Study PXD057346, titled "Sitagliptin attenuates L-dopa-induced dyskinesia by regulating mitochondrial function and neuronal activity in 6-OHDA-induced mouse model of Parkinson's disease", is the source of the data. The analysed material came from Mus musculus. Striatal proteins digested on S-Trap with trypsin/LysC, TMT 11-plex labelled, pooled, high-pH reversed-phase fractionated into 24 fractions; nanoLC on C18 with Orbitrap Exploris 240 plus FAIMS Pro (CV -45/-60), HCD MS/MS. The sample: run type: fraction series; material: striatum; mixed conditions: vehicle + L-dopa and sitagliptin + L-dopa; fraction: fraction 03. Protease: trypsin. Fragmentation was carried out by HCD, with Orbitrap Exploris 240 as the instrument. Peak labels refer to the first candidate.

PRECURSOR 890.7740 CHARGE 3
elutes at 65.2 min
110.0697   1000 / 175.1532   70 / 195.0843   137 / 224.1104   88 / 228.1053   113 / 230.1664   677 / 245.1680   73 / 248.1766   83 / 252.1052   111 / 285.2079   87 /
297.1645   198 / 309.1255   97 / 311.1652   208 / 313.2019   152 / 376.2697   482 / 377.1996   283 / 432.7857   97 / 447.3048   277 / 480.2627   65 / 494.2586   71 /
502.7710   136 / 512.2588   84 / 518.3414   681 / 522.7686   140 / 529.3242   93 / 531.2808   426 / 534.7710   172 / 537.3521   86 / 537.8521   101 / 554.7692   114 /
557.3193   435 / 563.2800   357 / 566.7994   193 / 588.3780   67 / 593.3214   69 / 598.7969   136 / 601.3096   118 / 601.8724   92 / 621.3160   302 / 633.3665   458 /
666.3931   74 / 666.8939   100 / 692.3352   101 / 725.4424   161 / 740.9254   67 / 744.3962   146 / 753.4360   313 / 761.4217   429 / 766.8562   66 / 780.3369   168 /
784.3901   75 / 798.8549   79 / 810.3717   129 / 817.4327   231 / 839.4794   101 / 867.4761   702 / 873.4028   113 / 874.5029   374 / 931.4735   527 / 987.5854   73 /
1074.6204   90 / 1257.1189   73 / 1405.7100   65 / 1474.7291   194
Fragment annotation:
y1: 376.2697
y2: 447.3048
y3: 518.3414
y4: 633.3665
y5: 761.4217
y6: 874.5029
y7: 987.5854
y8: 1074.6204
y11: 1405.7100
y12: 1474.7291
b1: 377.1996
b3: 621.3160
b5: 817.4327
b6: 931.4735
b7^2: 534.7710
b8^2: 563.2800
b9^2: 598.7969
b13^2: 798.8549
y5-NH3: 744.3962
b3-CH4SO: 557.3193
b5-CH4SO: 753.4360
b6-CH4SO: 867.4761
b8-NH3^2: 554.7692
a3: 593.3214
HG internal: 195.0843
NH-CO internal: 224.1104
NH internal: 252.1052
NHG internal: 309.1255
PVN internal: 311.1652
PFPVNH internal: 692.3352
immonium H: 110.0697
intact tag: 230.1664
Possible peptides:
1. (tmt)-M(ox)PFPVNHGAS(-h2o)SEDSLLQDAAK(tmt) (more likely than not, 65%)
2. (tmt)-M(ox)PFPVNHGASS(-h2o)EDSLLQDAAK(tmt) (less likely, 10%)
3. (tmt)-M(ox)PFPVNHGASSED(-h2o)SLLQDAAK(tmt) (less likely, 5%)
Same sequence; the site is what is uncertain.
Source protein: Ubiquitin carboxyl-terminal hydrolase isozyme L1 (Uchl1, Q9R0P9)
Location: 179-199
Protein's organism: Mus musculus
Precursor neutral mass: 2669.300 Da